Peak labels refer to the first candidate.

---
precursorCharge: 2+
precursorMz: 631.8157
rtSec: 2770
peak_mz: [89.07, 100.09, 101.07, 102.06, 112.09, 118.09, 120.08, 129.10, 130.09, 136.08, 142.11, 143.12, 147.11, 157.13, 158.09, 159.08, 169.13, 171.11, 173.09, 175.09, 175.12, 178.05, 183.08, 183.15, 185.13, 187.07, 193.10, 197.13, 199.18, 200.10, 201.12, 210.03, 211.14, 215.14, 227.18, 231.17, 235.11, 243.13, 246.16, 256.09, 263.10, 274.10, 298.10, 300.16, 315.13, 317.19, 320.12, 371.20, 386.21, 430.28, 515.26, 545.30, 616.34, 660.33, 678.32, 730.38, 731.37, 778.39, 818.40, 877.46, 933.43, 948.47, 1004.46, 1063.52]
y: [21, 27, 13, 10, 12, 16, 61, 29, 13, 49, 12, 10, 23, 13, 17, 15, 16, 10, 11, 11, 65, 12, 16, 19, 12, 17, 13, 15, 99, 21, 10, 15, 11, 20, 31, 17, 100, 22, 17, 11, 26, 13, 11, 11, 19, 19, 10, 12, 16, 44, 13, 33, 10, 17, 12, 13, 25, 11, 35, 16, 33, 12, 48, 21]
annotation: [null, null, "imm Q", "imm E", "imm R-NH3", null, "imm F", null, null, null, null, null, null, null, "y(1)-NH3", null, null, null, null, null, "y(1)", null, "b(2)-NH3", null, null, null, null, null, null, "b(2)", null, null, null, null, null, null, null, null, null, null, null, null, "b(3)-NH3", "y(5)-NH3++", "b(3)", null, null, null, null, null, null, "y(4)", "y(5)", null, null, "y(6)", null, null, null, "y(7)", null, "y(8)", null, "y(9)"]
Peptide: AQDAFNAELQR, probability 0.90
Precursor error: +9.3 ppm
Intensity explained: 26%
Cleavages seen: 7 of 10
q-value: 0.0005
Precursor neutral mass: 1261.617 Da
Stretches of unproven order: A1-Q2, E8-Q10

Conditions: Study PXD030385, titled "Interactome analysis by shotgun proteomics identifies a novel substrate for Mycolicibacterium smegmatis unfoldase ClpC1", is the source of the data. The sample was taken from Mycolicibacterium smegmatis MC2 155. Sample conditions: strain: MC2155; treatment: anti-FLAG co-immunoprecipitation. The digesting enzyme was trypsin. Acquired on Q Exactive.